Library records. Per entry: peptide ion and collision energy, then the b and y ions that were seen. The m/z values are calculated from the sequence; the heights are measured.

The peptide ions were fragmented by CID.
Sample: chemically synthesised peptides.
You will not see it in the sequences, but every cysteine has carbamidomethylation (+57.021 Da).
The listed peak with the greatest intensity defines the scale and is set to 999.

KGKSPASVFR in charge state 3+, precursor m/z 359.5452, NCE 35
175.119 (726) (y1), 186.124 (182) (b2), 254.648 (91) (y4++)
285.174 (272) (b6++), 314.219 (91) (b3), 322.187 (545) (y2)
338.692 (908) (y6++), 382.208 (91) (y7++), 421.256 (363) (y3)
474.767 (908) (y9++), 508.288 (999) (y4), 579.325 (91) (y5)

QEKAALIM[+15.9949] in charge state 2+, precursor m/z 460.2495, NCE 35
166.053 (999) (y1), 279.137 (874) (y2), 392.221 (250) (y3)
641.362 (125) (b6), 662.391 (125) (y6), 754.446 (500) (b7)

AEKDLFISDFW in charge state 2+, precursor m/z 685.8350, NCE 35
205.097 (60) (y1), 352.166 (290) (y2), 352.684 (40) (b6++)
444.209 (30) (b4), 467.193 (30) (y3), 510.256 (30) (b9++)
554.225 (440) (y4), 557.293 (190) (b5), 583.790 (50) (b10++)
667.309 (240) (y5), 704.361 (210) (b6), 814.377 (170) (y6)
817.445 (999) (b7), 904.477 (110) (b8), 927.461 (20) (y7)
1019.504 (190) (b9), 1042.488 (20) (y8), 1166.573 (250) (b10)
1170.583 (40) (y9)

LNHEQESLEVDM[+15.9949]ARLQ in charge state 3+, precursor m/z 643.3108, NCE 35
244.153 (50) (y4++), 260.160 (110) (y2), 317.671 (20) (y5++)
375.184 (60) (y6++), 376.172 (20) (b6++), 416.262 (230) (y3)
419.688 (20) (b7++), 424.718 (160) (y7++), 476.230 (80) (b8++)
487.299 (280) (y4), 489.240 (50) (y8++), 540.751 (290) (b9++)
545.782 (30) (y9++), 589.298 (20) (y10++), 590.286 (230) (b10++)
622.294 (180) (b5), 634.334 (120) (y5), 647.799 (10) (b11++)
721.317 (280) (b12++), 749.361 (490) (y6), 751.337 (70) (b6)
756.835 (210) (b13++), 834.886 (999) (b14++), 838.369 (50) (b7)
848.429 (200) (y7), 850.899 (30) (y14++), 891.428 (779) (b15++)
951.453 (70) (b8), 977.472 (100) (y8), 1080.496 (140) (b9)
1179.564 (40) (b10)

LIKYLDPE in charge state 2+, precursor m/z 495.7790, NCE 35
148.060 (20) (y1), 227.175 (230) (b2), 245.113 (500) (y2)
316.213 (10) (b5++), 355.270 (40) (b3), 360.140 (380) (y3)
373.726 (20) (b6++), 382.695 (300) (y6++), 422.252 (70) (b7++)
439.237 (40) (y7++), 473.224 (130) (y4), 518.334 (20) (b4)
631.418 (380) (b5), 636.288 (80) (y5), 746.445 (629) (b6)
764.383 (999) (y6), 843.497 (10) (b7), 877.467 (30) (y7)

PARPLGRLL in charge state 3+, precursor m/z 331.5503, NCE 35
132.102 (30) (y1), 163.103 (10) (b3++), 169.097 (10) (b2)
201.147 (10) (y3++), 211.629 (20) (b4++), 245.186 (60) (y2)
268.171 (30) (b5++), 286.200 (10) (y5++), 296.682 (20) (b6++)
325.198 (70) (b3), 374.732 (20) (b7++), 412.777 (170) (y7++)
431.275 (30) (b8++), 448.295 (999) (y8++), 458.309 (80) (y4)
668.445 (20) (y6)

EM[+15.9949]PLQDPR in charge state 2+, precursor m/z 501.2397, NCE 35
175.119 (30) (y1), 272.172 (999) (y2), 277.085 (100) (b2)
363.201 (420) (y6++), 387.199 (290) (y3), 487.222 (20) (b4)
515.257 (170) (y4), 628.341 (10) (y5), 725.394 (539) (y6)
730.308 (430) (b6)

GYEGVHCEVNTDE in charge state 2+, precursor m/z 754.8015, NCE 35
221.092 (10) (b2), 263.087 (90) (y2), 350.135 (20) (b3)
364.135 (90) (y3), 478.178 (250) (y4), 502.193 (10) (y8++)
506.225 (50) (b5), 516.216 (20) (b9++), 551.727 (20) (y9++)
573.238 (120) (b10++), 577.246 (70) (y5), 580.238 (10) (y10++)
623.761 (370) (b11++), 643.283 (80) (b6), 644.759 (90) (y11++)
681.275 (729) (b12++), 706.289 (30) (y6), 726.291 (30) (y12++)
803.314 (30) (b7), 866.320 (50) (y7), 932.357 (230) (b8)
1003.379 (140) (y8), 1031.425 (999) (b9), 1102.447 (20) (y9)
1145.468 (380) (b10), 1159.468 (80) (y10), 1246.516 (230) (b11)
1288.511 (10) (y11), 1361.543 (30) (b12)

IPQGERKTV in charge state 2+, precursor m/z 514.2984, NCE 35
211.144 (10) (b2), 219.134 (20) (y2), 405.235 (30) (b7++)
409.230 (60) (y7++), 455.759 (80) (b8++), 457.756 (999) (y8++)
503.330 (40) (y4), 525.267 (10) (b5), 689.394 (110) (y6)
809.463 (30) (b7), 817.453 (80) (y7), 914.505 (20) (y8)

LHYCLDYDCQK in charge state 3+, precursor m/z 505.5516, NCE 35
147.113 (10) (y1), 251.150 (60) (b2), 275.171 (40) (y2)
287.626 (20) (b4++), 344.168 (180) (b5++), 357.150 (330) (y5++)
401.681 (999) (b6++), 414.663 (200) (y6++), 435.202 (200) (y3)
471.205 (50) (y7++), 483.213 (490) (b7++), 540.726 (80) (b8++)
550.229 (330) (y4), 551.221 (110) (y8++), 574.244 (210) (b4)
620.742 (20) (b9++), 632.752 (20) (y9++), 684.771 (90) (b10++)
687.328 (130) (b5), 713.292 (509) (y5), 802.355 (200) (b6)
828.319 (180) (y6), 965.419 (10) (b7)

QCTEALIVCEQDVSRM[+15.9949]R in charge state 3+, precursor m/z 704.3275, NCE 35
289.096 (53) (b2), 332.682 (105) (y5++), 454.224 (53) (y7++)
518.746 (26) (y8++), 590.224 (53) (b5), 598.761 (394) (y9++)
648.295 (657) (y10++), 664.356 (53) (y5), 761.379 (946) (y12++)
796.898 (999) (y13++), 861.419 (526) (y14++), 911.943 (999) (y15++)
991.958 (53) (y16++)

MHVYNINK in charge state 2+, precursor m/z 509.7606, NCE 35
244.645 (20) (y4++), 261.156 (40) (y2), 269.107 (639) (b2)
368.175 (300) (b3), 374.240 (10) (y3), 444.240 (430) (y7++)
488.283 (40) (y4), 531.238 (20) (b4), 645.281 (30) (b5)
651.346 (450) (y5), 750.414 (999) (y6), 758.365 (100) (b6)
872.408 (60) (b7), 887.473 (80) (y7)